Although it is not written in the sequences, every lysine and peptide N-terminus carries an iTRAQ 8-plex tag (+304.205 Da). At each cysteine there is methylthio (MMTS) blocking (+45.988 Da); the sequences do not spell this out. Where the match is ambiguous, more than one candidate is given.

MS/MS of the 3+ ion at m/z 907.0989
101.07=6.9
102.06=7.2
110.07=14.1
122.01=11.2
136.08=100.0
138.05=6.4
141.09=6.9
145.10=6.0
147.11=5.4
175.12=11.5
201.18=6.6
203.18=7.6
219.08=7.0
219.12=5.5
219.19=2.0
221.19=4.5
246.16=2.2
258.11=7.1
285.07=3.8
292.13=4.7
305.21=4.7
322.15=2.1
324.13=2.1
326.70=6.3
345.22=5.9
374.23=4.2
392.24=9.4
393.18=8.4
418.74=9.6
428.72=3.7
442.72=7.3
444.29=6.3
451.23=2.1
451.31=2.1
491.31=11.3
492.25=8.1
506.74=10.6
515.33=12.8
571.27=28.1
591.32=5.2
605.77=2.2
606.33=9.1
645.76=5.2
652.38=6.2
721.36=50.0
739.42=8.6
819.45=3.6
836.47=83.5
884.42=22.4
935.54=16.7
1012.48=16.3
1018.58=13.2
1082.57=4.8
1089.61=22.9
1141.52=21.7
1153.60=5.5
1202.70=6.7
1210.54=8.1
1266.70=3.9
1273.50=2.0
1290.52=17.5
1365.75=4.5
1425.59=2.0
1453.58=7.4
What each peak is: immonium Y (136.08); y8 (836.47); b4 (721.36); y11-CH4SO (1089.61); b5 (884.42); b7 (1141.52); b8 (1290.52); y9 (935.54); b6 (1012.48); immonium H (110.07); y10-CH4SO (1018.58); y5 (515.33); y1 (175.12); b2 (491.31); y8^2 (418.74); b1 (392.24); b3 (606.33); y7 (739.42); PSHA internal (393.18); PSHAV internal (492.25); b9 (1453.58); immonium E (102.06); QE internal (258.11); AM[Oxidation] internal (219.08); immonium Q (101.07); y12-CH4SO (1202.70); y4 (444.29); y6^2 (326.70); y6 (652.38); y3 (345.22); y11 (1153.60); PSHAVV internal (591.32); y10 (1082.57); YQ internal (292.13); y13-CH4SO (1365.75); y12 (1266.70); y8-NH3 (819.45); y2 (246.16); PSH internal (322.15); a9 (1425.59); b8-NH3 (1273.50)
Sequence: SVDDYQECYLAM[Oxidation]VPSHAVVAR [0.99]
Modified residues: oxidation on M12
Chemical formula: C110[13C]7H183N30[15N]O37S3
Monoisotopic mass: 2718.2758 Da
Precursor error: -0.4 ppm
Matched intensity: 80%
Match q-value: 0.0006
Protein match: Serotransferrin (TF, Q29443)
Measured neutral mass: 2718.275 Da

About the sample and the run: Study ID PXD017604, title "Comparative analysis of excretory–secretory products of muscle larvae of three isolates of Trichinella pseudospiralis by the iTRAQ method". The sample was taken from Trichinella pseudospiralis. ES proteins digested enzymatically, labelled with iTRAQ (113/117 USA, 114/118 AUS, 115/119 RUS), pooled and fractionated; LC-MS/MS on Q Exactive. Recorded for this sample: material: excretory-secretory products of muscle larvae; time: muscle larva stage; isolates mixed: USA, Australia, Russia (2 channels each). The digest was prepared with trypsin. The spectra were recorded on Q Exactive.